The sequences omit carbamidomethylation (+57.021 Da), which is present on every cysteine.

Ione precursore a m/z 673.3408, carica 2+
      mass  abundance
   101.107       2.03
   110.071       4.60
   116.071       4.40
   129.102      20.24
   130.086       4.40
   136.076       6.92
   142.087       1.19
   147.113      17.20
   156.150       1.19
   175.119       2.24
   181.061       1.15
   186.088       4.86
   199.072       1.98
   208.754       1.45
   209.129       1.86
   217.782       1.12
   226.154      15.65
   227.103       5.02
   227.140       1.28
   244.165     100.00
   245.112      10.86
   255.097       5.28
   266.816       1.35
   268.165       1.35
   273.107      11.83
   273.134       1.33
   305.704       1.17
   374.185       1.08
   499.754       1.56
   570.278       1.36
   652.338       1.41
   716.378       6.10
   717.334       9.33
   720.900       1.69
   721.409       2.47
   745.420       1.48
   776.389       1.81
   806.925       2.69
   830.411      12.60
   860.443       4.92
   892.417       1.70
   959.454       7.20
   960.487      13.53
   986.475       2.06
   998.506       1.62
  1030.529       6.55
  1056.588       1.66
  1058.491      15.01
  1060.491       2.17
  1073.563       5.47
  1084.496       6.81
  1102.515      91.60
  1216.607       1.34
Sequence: (ac)-TEISFRPNDPK (prob. 90%)
Formula: C59H92N16O20
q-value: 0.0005
Protein's organism: Homo sapiens
Labelled peaks:
K immonium: 101.107
a1: 116.071
y1-H2O: 129.102
y1-NH3: 130.086
y1: 147.113
y2-H2O: 226.154
y2-NH3: 227.140
y2: 244.165
a2: 245.112
b2-H2O: 255.097
b2: 273.107
y5: 570.278
b6: 776.389
y8: 960.487
y9: 1073.563
b9-H2O: 1084.496
b9: 1102.515

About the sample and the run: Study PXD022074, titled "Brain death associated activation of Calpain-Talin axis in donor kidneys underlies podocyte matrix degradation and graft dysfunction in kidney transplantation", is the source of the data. Species of origin: Homo sapiens. Sample conditions: run type: fraction series; material: kidney cortex biopsy, pooled; fraction: gel slice 13. Protease: trypsin. Acquisition was done on Q Exactive HF.